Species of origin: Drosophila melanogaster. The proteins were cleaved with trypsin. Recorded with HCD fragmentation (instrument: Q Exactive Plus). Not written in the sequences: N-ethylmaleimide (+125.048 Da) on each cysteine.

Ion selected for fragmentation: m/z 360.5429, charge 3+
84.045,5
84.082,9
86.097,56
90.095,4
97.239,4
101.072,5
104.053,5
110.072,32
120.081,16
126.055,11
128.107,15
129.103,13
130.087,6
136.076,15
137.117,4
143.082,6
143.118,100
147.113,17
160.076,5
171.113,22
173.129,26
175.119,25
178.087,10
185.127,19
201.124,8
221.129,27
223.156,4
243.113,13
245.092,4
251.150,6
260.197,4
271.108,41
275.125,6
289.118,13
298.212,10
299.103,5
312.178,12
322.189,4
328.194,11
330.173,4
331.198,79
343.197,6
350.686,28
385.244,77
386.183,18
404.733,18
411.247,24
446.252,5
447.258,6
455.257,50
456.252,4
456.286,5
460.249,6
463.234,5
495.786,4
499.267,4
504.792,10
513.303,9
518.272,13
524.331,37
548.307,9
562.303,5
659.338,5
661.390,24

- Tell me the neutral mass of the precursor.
  A neutral mass of 1078.607 Da follows from (m/z − 1.00728) × 3.

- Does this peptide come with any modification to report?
  No, none.

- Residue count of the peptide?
  9 residues in total.

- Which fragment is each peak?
  y1 +R at 175.119, y2 +H at 312.178, y3 +V at 411.247, y4 +L at 524.331, y5 +H at 661.390, y5^2 at 331.198, y6^2 +F at 404.733, y7^2 +T at 455.257, y8^2 +V at 504.792, b2 +AV at 171.113, y7-H2O^2 at 446.252, y8-H2O^2 at 495.786, a2 at 143.118, int. VT-CO at 173.129, int. VT at 201.124, int. HL-CO at 223.156, int. HL at 251.150, int. TFH at 386.183, int. TFHL at 499.267, Imm-L/I at 86.097, Imm-H at 110.072, Imm-F at 120.081

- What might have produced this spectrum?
  #1 AVTFHLVHR	confident, 99%